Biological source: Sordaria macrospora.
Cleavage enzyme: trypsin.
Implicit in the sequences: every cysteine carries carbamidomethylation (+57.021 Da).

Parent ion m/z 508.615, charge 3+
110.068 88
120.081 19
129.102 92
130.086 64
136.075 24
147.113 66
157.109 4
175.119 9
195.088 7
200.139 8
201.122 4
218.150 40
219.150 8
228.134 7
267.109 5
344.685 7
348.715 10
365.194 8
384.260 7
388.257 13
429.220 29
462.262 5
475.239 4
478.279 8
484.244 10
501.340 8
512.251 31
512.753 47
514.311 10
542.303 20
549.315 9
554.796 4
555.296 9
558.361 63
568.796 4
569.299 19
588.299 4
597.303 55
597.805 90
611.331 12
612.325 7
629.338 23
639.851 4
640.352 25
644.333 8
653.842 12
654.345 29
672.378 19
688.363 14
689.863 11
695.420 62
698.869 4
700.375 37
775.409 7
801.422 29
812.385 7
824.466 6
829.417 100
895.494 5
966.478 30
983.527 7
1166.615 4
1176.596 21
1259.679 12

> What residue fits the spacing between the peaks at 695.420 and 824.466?
The spacing of 129.046 matches glutamate (E), whose residue mass is 129.043.

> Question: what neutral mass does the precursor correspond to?
1522.823 Da = 3 × (m/z − 1.00728).

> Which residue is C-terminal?
K, lysine.

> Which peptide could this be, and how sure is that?
- RQGSISAEHGLGLAK (0.99)

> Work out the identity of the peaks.
829.417 is b8, 129.102 is y1-H2O, 147.113 is y1, 130.086 is y1-NH3, 558.361 is y6, 695.420 is y7, 597.303 is b12++, 218.150 is y2, 700.375 is b7, 512.251 is b10++, 966.478 is b9, 429.220 is b4, 801.422 is a8, 629.338 is b6, 542.303 is b5, 672.378 is a7, 388.257 is y4, 611.331 is b6-H2O, 653.842 is b13++, 514.311 is a5, 200.139 is y2-H2O, 501.340 is y5, 365.194 is internal HGLG, 812.385 is b8-NH3, 228.134 is internal GLG, 195.088 is internal HG, 824.466 is y8, 267.109 is internal EH, 895.494 is y9, 588.299 is b12-H2O++, 201.122 is y2-NH3, 568.796 is b11++

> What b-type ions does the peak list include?
b4, b5, b6, b7, b8, b9, b10, b11, b12 and b13.

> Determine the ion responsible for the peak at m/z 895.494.
The ion y9 gives the peak at m/z 895.494; it corresponds to the last 9 residues (AEHGLGLAK), charge 1+.

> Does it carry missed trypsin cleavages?
After R1; 1 in total.

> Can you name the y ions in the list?
y1, y2, y4, y5, y6, y7, y8 and y9.